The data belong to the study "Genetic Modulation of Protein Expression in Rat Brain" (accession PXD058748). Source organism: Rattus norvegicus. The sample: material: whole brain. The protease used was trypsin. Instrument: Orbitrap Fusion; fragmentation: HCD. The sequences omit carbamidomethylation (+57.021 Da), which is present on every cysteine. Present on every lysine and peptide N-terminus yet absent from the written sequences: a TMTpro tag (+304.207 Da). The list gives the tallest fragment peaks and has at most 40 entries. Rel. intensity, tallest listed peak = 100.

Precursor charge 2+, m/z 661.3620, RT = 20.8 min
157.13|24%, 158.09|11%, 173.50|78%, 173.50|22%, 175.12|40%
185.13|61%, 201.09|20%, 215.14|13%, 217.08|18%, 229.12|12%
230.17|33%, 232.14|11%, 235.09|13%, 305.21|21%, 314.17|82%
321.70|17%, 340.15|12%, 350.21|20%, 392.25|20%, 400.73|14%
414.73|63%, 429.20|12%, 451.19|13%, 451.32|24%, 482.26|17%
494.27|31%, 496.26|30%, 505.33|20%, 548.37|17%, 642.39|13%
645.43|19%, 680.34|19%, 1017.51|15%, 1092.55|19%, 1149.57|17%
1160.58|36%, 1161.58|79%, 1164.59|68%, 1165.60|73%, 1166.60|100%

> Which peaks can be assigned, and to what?
158.09  y1-NH3
175.12  y1
232.14  y2
305.21  whole tag
350.21  b4++
392.25  b1
414.73  b5++
494.27  y4
496.26  b6++
505.33  b2
642.39  b3
680.34  y6

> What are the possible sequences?
SLHGEYVGR, near certain, 99%